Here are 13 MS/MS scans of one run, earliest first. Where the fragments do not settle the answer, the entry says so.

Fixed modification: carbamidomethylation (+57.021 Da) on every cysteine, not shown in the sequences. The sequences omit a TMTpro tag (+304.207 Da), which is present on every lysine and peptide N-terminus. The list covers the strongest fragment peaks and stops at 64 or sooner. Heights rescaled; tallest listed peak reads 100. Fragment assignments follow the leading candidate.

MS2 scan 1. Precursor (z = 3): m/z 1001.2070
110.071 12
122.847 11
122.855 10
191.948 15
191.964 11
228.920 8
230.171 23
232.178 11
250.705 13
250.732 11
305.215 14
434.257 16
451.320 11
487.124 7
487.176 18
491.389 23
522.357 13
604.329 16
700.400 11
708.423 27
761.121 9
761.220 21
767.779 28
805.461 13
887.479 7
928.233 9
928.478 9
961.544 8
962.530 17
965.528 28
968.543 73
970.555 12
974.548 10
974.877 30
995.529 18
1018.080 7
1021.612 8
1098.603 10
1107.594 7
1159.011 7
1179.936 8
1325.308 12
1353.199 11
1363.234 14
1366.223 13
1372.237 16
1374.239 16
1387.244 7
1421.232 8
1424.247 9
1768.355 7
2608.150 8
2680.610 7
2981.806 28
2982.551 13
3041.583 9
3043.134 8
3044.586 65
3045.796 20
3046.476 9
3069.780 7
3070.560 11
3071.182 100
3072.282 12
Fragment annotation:
- 451.320: y1 +K
- 522.357: y2 +A
- 708.423: y4 +GE
- 965.528: y7 +AAD
- 805.461: y10^2 +PKD
- 1021.612: y11^2 +K
- 434.257: b1 +E
- 961.544: b8^2
- 604.329: b3-H3PO4
- 1098.603: b12-H3PO4^2
- 968.543: parent-H3PO4^3
- 995.529: parent-NH3^3
- 305.215: tag ion
Call: ES(ph)TEEKPKDAADGEAK 50% / EST(ph)EEKPKDAADGEAK 45%

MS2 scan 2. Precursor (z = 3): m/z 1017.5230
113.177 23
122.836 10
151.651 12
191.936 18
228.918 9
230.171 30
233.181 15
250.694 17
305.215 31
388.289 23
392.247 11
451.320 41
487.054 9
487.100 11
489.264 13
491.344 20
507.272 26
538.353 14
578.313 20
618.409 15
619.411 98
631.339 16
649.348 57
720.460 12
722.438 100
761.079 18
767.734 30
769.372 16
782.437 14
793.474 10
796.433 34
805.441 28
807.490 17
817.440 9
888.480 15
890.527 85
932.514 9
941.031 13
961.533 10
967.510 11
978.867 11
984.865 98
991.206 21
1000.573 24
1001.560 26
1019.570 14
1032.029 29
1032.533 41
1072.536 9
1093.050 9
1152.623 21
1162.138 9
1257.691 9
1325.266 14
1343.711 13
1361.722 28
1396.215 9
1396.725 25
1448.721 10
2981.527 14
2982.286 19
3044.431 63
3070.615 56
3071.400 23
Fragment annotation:
- 451.320: y1 +K
- 538.353: y2 +S
- 722.438: y4 +PS
- 793.474: y5 +A
- 890.527: y6 +P
- 1019.570: y7 +E
- 1361.722: y11
- 941.031: y13^2 +SK
- 392.247: b1 +S
- 507.272: b2 +D
- 578.313: b3 +A
- 649.348: b4 +A
- 817.440: b6 +PA
- 888.480: b7 +A
- 1001.560: y7-H2O
- 1343.711: y11-H2O
- 932.514: y13-NH3^2
- 1152.623: y18-H3PO4^2
- 489.264: b2-H2O
- 631.339: b4-H2O
- 796.433: b11-H3PO4^2
- 967.510: b15-H3PO4^2
- 1032.029: b16-H3PO4^2
- 984.865: parent-H3PO4^3
- 305.215: tag ion
- 1032.533: b16-H3PO4^2 13C
Call: SDAAPAAS(ph)DSKPSSAEPAPSSK 95%

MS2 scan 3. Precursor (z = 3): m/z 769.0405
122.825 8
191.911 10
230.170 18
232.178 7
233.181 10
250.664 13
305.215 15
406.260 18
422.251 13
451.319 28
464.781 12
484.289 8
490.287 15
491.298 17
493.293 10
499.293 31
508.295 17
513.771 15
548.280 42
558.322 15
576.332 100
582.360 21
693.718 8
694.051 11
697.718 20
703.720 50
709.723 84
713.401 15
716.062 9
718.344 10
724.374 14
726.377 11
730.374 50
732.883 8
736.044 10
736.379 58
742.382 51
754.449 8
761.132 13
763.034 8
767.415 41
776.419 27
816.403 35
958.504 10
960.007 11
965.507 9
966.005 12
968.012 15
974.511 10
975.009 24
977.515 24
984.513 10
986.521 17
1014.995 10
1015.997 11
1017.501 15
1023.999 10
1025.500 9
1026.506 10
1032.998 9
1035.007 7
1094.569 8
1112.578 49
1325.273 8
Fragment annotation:
- 451.319: y1 +K
- 582.360: y2 +M
- 713.401: y3 +M
- 958.504: y6 +GST
- 1112.578: y8 +PG
- 718.344: y10^2 +RS(ph)
- 816.403: y12^2 +PV
- 406.260: b1 +T
- 493.293: b2 +S
- 513.771: b6^2
- 1094.569: y8-H2O
- 767.415: y12-H3PO4^2
- 576.332: b3-H3PO4
- 464.781: b6-H3PO4^2
- 548.280: b7-H3PO4^2
- 736.379: parent-H3PO4^3
- 763.034: parent-H2O^3
- 305.215: tag ion
Call: TST(ph)PVRS(ph)PGGSTMMK 98%

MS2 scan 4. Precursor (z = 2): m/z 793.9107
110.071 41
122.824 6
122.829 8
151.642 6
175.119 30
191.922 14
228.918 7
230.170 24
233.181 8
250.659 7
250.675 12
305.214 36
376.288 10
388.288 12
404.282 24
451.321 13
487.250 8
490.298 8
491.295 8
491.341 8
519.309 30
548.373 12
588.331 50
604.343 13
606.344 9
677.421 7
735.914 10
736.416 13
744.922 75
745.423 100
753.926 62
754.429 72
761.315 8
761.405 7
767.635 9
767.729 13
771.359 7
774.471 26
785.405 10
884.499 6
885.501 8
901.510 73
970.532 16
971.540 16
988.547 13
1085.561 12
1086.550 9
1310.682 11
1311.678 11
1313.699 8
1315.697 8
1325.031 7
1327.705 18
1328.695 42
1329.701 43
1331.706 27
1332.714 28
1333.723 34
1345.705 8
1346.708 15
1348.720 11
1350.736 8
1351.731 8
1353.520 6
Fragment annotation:
- 175.119: y1 +R
- 490.298: y4 +TTL
- 604.343: y5 +N
- 901.510: y8 +PTV
- 404.282: b1 +V
- 519.309: b2 +D
- 970.532: y9-H3PO4
- 1085.561: y10-H3PO4
- 588.331: b3-H3PO4
- 885.501: b6-H3PO4
- 376.288: a1
- 744.922: parent-H3PO4^2
- 305.214: tag ion
- 745.423: parent-H3PO4^2 13C
- 971.540: y9-H3PO4 13C
Call: VDS(ph)PTVNTTLR 99%

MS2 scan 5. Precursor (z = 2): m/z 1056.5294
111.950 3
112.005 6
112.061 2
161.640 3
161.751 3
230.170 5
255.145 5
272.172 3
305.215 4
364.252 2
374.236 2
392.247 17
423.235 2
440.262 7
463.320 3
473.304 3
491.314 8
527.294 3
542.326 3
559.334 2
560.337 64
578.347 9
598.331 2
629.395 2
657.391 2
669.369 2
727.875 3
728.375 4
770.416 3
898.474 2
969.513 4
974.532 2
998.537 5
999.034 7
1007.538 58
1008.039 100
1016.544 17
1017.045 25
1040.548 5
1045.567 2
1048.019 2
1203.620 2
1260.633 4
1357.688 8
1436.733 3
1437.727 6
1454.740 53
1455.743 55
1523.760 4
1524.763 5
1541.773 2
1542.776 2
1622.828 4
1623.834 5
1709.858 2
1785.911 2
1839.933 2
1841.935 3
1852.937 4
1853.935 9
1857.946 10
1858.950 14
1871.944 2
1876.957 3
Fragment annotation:
- 272.172: y2 +PR
- 440.262: y4 +PA
- 527.294: y5 +S
- 598.331: y6 +A
- 669.369: y7 +A
- 770.416: y8 +T
- 898.474: y9 +Q
- 969.513: y10 +A
- 1040.548: y11 +A
- 1203.620: y12 +Y
- 1260.633: y13 +G
- 1357.688: y14 +P
- 1454.740: y15 +P
- 727.875: y15^2
- 392.247: b1 +S
- 491.314: b2 +V
- 255.145: y2-NH3
- 423.235: y4-NH3
- 1436.733: y15-H2O
- 1523.760: y16-H3PO4
- 1622.828: y17-H3PO4
- 473.304: b2-H2O
- 560.337: b3-H3PO4
- 657.391: b4-H3PO4
- 974.532: b7-H3PO4
- 1045.567: b8-H3PO4
- 364.252: a1
- 463.320: a2
- 1007.538: parent-H3PO4^2
- 1048.019: parent-NH3^2
- 305.215: tag ion
- 728.375: y15^2 13C
- 1008.039: parent-H3PO4^2 13C
- 1437.727: y15-H2O 13C
- 1455.743: y15 13C
- 1524.763: y16-H3PO4 13C
- 1623.834: y17-H3PO4 13C
Call: SVS(ph)PPGYAAQTAASPAPR 99%

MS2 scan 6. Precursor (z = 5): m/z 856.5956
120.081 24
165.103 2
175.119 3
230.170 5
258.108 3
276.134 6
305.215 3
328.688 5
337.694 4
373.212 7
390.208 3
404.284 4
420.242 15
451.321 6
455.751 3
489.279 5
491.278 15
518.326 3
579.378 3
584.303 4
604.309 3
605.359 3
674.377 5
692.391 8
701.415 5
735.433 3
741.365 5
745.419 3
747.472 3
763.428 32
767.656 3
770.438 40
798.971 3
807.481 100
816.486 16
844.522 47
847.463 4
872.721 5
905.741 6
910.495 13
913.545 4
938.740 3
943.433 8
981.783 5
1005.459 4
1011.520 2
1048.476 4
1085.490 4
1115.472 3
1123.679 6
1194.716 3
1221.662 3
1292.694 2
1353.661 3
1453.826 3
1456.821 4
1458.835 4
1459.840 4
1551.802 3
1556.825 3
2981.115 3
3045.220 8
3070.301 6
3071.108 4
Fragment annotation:
- 175.119: y1 +R
- 390.208: y3 +TN
- 489.279: y4 +V
- 604.309: y5 +D
- 741.365: y6 +H
- 943.433: y8 +SD
- 1115.472: y10 +GD
- 404.284: b1 +V
- 518.326: b2 +N
- 605.359: b3 +S
- 692.391: b4 +S
- 763.428: b5 +A
- 910.495: b6 +F
- 1353.661: b10
- 674.377: b4-H2O
- 745.419: b5-H2O
- 735.433: a5
- 120.081: F immonium
- 305.215: tag ion
Call: VNSSAFQEADIVSSKDSGHGDS(ph)EQGDSDHDVTNR 25% / VNSSAFQEADIVSSKDS(ph)GHGDSEQGDSDHDVTNR 20% / VNSSAFQEADIVS(ph)SKDSGHGDSEQGDSDHDVTNR 20% / VNSSAFQEADIVSS(ph)KDSGHGDSEQGDSDHDVTNR 20%

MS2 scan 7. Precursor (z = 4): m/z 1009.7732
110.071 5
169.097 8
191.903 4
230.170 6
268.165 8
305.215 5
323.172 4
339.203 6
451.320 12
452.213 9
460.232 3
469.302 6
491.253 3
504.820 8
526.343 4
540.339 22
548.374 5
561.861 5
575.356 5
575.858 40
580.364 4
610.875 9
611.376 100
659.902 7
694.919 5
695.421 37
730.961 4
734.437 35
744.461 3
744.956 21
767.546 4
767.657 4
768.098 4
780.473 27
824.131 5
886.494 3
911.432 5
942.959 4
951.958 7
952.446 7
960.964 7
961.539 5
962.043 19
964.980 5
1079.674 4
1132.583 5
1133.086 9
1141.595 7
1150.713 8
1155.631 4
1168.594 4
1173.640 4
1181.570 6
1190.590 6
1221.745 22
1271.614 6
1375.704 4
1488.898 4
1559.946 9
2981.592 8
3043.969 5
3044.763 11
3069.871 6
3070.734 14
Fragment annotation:
- 451.320: y1 +K
- 580.364: y2 +E
- 734.437: y4 +PG
- 1271.614: y9
- 469.302: b3^2 +KAE
- 504.820: b4^2 +A
- 1079.674: b5 +A
- 540.339: b5^2
- 1150.713: b6 +A
- 575.858: b6^2
- 1221.745: b7 +A
- 611.376: b7^2
- 659.902: b8^2 +P
- 695.421: b9^2 +A
- 1488.898: b10 +V
- 744.956: b10^2
- 1559.946: b11 +A
- 780.473: b11^2
- 1173.640: y9-H3PO4
- 964.980: y16-H3PO4^2
- 169.097: AP internal
- 268.165: PAV internal
- 323.172: APGP internal
- 339.203: APAV internal
- 110.071: H immonium
- 305.215: tag ion
Call: KAEAAAAPAVAPGPAQPGHVS(ph)PTPATTS(ph)PGEK 50% / KAEAAAAPAVAPGPAQPGHVSPT(ph)PATTS(ph)PGEK 20% / KAEAAAAPAVAPGPAQPGHVS(ph)PTPATT(ph)SPGEK 5% / KAEAAAAPAVAPGPAQPGHVS(ph)PTPAT(ph)TSPGEK 5%

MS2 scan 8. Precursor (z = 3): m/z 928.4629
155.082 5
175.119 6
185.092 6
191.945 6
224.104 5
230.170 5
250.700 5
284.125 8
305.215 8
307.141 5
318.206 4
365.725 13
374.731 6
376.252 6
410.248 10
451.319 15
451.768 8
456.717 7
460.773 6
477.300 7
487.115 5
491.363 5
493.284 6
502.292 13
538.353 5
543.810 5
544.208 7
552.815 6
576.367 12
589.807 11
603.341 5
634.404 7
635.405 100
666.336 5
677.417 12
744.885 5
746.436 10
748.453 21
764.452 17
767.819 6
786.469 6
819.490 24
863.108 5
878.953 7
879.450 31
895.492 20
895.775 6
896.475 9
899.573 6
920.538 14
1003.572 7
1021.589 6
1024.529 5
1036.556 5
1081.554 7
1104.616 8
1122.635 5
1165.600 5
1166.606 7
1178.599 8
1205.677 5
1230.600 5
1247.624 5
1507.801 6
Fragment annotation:
- 451.319: y1 +K
- 538.353: y2 +S
- 635.405: y3 +P
- 318.206: y3^2
- 764.452: y4 +E
- 895.492: y5 +M
- 1024.529: y6 +E
- 1081.554: y7 +G
- 1178.599: y8 +P
- 589.807: y8^2
- 376.252: b1 +A
- 477.300: b2 +T
- 576.367: b3 +V
- 677.417: b4 +T
- 748.453: b5 +A
- 819.490: b6 +A
- 920.538: b7 +T
- 1021.589: b8 +T
- 1122.635: b9 +T
- 746.436: y4-H2O
- 1247.624: y9-H3PO4
- 1003.572: b8-H2O
- 1104.616: b9-H2O
- 1205.677: b10-H2O
- 1507.801: b14-H3PO4
- 155.082: PG internal
- 185.092: PS internal
- 284.125: PGE internal
- 544.208: PGEME internal
- 305.215: tag ion
Call: ATVTAATTTTGSAS(ph)PGEMEPSK 60% / ATVTAATTTT(ph)GSASPGEMEPSK 10% / ATVTAATTT(ph)TGSASPGEMEPSK 10% / ATVTAATT(ph)TTGSASPGEMEPSK 10%

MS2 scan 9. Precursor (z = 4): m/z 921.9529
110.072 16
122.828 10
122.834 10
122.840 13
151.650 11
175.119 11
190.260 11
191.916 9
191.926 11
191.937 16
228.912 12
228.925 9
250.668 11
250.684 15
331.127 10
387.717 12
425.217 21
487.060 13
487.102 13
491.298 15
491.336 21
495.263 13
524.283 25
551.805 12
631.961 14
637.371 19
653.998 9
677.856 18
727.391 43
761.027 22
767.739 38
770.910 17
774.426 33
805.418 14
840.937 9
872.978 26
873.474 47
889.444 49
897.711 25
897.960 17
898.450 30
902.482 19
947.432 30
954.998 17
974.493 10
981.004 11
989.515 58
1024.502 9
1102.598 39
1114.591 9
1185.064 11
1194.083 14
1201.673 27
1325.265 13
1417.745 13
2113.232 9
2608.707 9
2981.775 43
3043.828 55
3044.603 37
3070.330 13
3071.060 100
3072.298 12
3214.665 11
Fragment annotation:
- 175.119: y1 +R
- 425.217: y3 +SY
- 524.283: y4 +V
- 637.371: y5 +L
- 774.426: y6 +H
- 387.717: y6^2
- 902.482: y7 +Q
- 989.515: y8 +S
- 495.263: y8^2
- 1102.598: y9 +I
- 551.805: y9^2
- 1201.673: y10 +V
- 1417.745: y12 +SE
- 491.298: b6^2
- 677.856: b9^2 +DEE
- 727.391: b10^2 +V
- 770.910: b11^2 +S
- 947.432: b14^2 +S(ph)AD
- 631.961: b14^3
- 805.418: b12-H3PO4^2
- 840.937: b13-H3PO4^2
- 898.450: b14-H3PO4^2
- 954.998: b15-H3PO4^2
- 110.072: H immonium
Call: GNHVIRDEEVSS(ph)ADISSSSEVISQHLVSYR 95%

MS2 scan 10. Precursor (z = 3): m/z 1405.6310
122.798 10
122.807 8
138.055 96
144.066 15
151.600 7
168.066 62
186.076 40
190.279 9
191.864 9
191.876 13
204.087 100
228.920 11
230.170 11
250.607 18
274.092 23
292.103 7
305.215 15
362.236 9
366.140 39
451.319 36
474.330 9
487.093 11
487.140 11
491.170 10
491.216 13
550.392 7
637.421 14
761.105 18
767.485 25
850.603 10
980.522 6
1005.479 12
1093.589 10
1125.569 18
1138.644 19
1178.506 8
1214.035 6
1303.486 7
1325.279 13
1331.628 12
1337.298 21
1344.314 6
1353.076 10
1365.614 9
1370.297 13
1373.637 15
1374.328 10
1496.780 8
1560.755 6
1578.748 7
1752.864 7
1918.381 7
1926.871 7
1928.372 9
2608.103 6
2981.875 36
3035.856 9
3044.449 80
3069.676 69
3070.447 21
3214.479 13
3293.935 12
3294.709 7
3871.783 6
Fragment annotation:
- 451.319: y1 +K
- 550.392: y2 +V
- 637.421: y3 +S
- 1138.644: y7
- 362.236: b1 +G
- 1005.479: b7
- 1178.506: b20^2
- 305.215: tag ion
Call: GPSSQEDES(ph)GGLEDSPDRGACSTPEM(ox)PQFESVK 30% / GPSSQEDESGGLEDS(ph)PDRGACSTPEM(ox)PQFESVK 20%

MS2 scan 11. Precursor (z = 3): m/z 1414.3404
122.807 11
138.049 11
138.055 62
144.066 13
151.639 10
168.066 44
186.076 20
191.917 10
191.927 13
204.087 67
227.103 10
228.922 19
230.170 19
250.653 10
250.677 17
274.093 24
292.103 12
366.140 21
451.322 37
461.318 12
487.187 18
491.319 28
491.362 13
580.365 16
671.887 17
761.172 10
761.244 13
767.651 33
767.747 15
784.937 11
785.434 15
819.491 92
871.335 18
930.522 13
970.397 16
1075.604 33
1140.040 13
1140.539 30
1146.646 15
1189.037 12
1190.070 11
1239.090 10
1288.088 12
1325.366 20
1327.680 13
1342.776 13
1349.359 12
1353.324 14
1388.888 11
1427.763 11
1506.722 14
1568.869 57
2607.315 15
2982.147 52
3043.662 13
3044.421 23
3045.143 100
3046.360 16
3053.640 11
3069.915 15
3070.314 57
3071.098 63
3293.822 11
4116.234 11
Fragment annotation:
- 451.322: y1 +K
- 580.365: y2 +E
- 819.491: y5 +PAA
- 1075.604: y8 +GAQ
- 1146.646: y9 +A
- 1342.776: y11 +PV
- 671.887: y11^2
- 1568.869: y13 +PE
- 784.937: y13^2
- 461.318: b1 +R
- 930.522: y6-NH3
- 1506.722: b11-H3PO4
- 1189.037: b19-H3PO4^2
- 1288.088: b21-H3PO4^2
- 785.434: y13^2 13C
Call: RHS(ph)SSGS(ph)LAWAPDDEVEADVVPEPVAGAQPAAEK 20% / RHSSS(ph)GS(ph)LAWAPDDEVEADVVPEPVAGAQPAAEK 15% / RHS(ph)SS(ph)GSLAWAPDDEVEADVVPEPVAGAQPAAEK 15% / RHSS(ph)SGS(ph)LAWAPDDEVEADVVPEPVAGAQPAAEK 15%

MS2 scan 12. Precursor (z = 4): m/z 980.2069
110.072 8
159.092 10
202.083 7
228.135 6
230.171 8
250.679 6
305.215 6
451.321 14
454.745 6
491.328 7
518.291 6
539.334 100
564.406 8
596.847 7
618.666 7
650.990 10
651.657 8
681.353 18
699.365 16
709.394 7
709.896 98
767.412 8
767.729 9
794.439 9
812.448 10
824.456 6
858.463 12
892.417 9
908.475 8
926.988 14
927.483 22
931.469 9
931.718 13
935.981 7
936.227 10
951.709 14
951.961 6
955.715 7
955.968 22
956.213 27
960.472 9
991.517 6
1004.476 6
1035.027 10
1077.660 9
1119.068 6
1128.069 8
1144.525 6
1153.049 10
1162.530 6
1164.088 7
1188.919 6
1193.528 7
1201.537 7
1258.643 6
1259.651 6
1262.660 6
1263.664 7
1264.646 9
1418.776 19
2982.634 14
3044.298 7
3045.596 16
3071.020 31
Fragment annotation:
- 451.321: y1 +K
- 564.406: y2 +L
- 1077.660: y6
- 539.334: y6^2
- 596.847: y7^2 +D
- 1418.776: y9 +PE
- 709.896: y9^2
- 767.412: y10^2 +D
- 650.990: y13^3 +HS(ph)L
- 892.417: b5
- 858.463: y12-H3PO4^2
- 926.988: y13-H3PO4^2
- 991.517: y14-H3PO4^2
- 1035.027: y15-H3PO4^2
- 1128.069: y16-H3PO4^2
- 518.291: b3-H3PO4
- 681.353: b4-H3PO4
- 794.439: b5-H3PO4
- 908.475: b6-H3PO4
- 1201.537: b19-H3PO4^2
- 955.715: parent-H3PO4^4
- 202.083: NS internal
- 228.135: LN internal
- 110.072: H immonium
- 159.092: W immonium
- 305.215: tag ion
- 927.483: y13-H3PO4^2 13C
- 955.968: parent-H3PO4^4 13C
- 956.213: parent-H3PO4^4 13C2
Call: SGS(ph)YLNSSINSAWSEHS(ph)LDPEDIRDELK 60% / S(ph)GSYLNSSINSAWSEHS(ph)LDPEDIRDELK 20% / SGSYLNS(ph)SINSAWSEHS(ph)LDPEDIRDELK 10% / SGSYLNSS(ph)INSAWSEHS(ph)LDPEDIRDELK 5%

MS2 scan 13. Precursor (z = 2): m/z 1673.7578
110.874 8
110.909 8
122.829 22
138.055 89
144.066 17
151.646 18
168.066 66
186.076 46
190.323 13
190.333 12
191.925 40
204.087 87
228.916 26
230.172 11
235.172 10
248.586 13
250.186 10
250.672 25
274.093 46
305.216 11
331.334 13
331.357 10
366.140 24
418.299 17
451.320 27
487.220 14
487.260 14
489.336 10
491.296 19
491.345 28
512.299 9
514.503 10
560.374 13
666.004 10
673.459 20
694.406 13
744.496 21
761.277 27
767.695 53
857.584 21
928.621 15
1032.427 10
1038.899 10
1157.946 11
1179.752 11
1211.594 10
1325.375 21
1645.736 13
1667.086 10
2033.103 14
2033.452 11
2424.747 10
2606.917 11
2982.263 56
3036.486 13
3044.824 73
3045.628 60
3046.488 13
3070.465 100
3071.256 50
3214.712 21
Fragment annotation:
- 451.320: y1 +K
- 694.406: y3 +NE
- 1211.594: y7
- 418.299: b1 +L
- 489.336: b2 +A
- 560.374: b3 +A
- 673.459: b4 +L
- 744.496: b5 +A
- 857.584: b6 +L
- 928.621: b7 +A
- 305.216: tag ion
Call: LAALALAS(ph)SENSST(ph)PEECEEVNEK 15% / LAALALAS(ph)SENSS(ph)TPEECEEVNEK 15% / LAALALAS(ph)S(ph)ENSSTPEECEEVNEK 15% / LAALALAS(ph)SENS(ph)STPEECEEVNEK 15%

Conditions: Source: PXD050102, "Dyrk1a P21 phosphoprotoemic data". Sample species: Mus musculus. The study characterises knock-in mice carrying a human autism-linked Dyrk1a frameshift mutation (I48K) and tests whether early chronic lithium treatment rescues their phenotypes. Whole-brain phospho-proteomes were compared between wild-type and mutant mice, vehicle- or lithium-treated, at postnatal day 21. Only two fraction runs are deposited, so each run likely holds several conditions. Conditions of this sample: material: whole brain; time: postnatal day 21; extract: phosphopeptide immunoaffinity enrichment. The proteins were cleaved with trypsin. Acquisition details: instrument Orbitrap Fusion, fragmentation HCD.